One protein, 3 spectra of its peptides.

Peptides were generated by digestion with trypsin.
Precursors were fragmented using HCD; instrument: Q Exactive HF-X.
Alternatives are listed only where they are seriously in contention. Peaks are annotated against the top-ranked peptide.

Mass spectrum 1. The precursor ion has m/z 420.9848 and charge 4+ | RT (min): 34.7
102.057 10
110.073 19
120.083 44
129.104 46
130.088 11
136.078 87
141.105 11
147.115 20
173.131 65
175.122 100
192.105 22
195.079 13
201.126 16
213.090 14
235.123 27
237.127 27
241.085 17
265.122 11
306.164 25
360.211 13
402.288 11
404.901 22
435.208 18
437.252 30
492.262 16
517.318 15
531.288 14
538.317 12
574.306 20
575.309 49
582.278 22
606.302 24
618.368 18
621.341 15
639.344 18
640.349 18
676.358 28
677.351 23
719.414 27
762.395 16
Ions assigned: a(1) (102.06), imm H (110.07), y(1) (175.12), b(2)-H2O (241.09), y(6)^2+ (360.21), y(3) (402.29), y(11)^3+ (404.90), y(12)^3+ (437.25), internal PHSVA (492.26), y(4) (517.32), y(10)^2+ (538.32), b(5) (606.30), y(5) (618.37), y(6) (719.41)
Candidates:
#1 EEIPHSVAVTTDKVR (prob. 99%)

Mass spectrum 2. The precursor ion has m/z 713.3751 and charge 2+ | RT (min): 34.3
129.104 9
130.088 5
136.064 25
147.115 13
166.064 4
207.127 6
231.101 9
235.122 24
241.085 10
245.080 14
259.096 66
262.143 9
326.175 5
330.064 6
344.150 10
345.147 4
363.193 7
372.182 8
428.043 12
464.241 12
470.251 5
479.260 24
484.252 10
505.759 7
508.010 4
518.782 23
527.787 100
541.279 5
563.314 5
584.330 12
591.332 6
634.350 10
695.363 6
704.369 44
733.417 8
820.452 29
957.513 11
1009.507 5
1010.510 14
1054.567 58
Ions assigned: y(1)-H2O (129.10), y(1)-NH3 (130.09), y(1) (147.12), internal PH-CO (207.13), a(2) (231.10), internal PH (235.12), b(2)-H2O (241.09), b(2) (259.10), y(2) (262.14), y(3) (363.19), b(3) (372.18), y(4) (464.24), y(9)-H2O^2+ (470.25), y(9)^2+ (479.26), y(10)-H2O^2+ (518.78), y(10)^2+ (527.79), y(5) (563.31), y(11)^2+ (584.33), internal PHSVAV (591.33), y(6) (634.35), parent-H2O^2+ (704.37), y(7) (733.42), y(8) (820.45), y(9) (957.51), y(10) (1054.57)
Candidates:
#1 EEIPHSVAVTTDK (prob. 99%)

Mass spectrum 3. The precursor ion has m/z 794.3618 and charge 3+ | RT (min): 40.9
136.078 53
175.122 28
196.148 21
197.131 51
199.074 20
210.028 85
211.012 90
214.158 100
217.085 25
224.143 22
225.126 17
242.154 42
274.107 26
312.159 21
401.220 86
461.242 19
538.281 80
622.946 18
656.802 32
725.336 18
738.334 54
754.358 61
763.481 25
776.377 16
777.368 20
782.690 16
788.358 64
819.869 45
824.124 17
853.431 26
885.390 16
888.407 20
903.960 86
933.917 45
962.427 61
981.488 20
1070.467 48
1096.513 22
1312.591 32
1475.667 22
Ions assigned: imm Y (136.08), y(1) (175.12), internal SE-H2O (199.07), a(2) (214.16), internal SE (217.09), b(2)-H2O (224.14), b(2)-NH3 (225.13), b(2) (242.15), internal SEG (274.11), b(3)-NH3 (312.16), y(3) (401.22), y(4) (538.28), y(11)^2+ (656.80), b(7)-H2O (725.34), y(12)^2+ (738.33), y(6) (754.36), parent-H2O^3+ (788.36), y(13)^2+ (819.87), y(7) (853.43), y(14)^2+ (885.39), b(8)-H2O (888.41), y(15)^2+ (933.92), y(16)^2+ (962.43), y(8) (981.49), y(18)^2+ (1070.47), y(9) (1096.51), y(11) (1312.59), y(12) (1475.67)
Candidates:
#1 QLSEGPMYYSEDQVTDHPER (prob. 99%)

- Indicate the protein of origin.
  GTPase Era (era, A0A2X0PX26, Brochothrix thermosphacta).

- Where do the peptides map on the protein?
  QLSEGPMYYSEDQVTDHPER (173-192), EEIPHSVAVTTDK (209-221), EEIPHSVAVTTDKVR (209-223).

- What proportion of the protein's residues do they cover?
  The coverage comes to 35 of 304 residues, or 12%.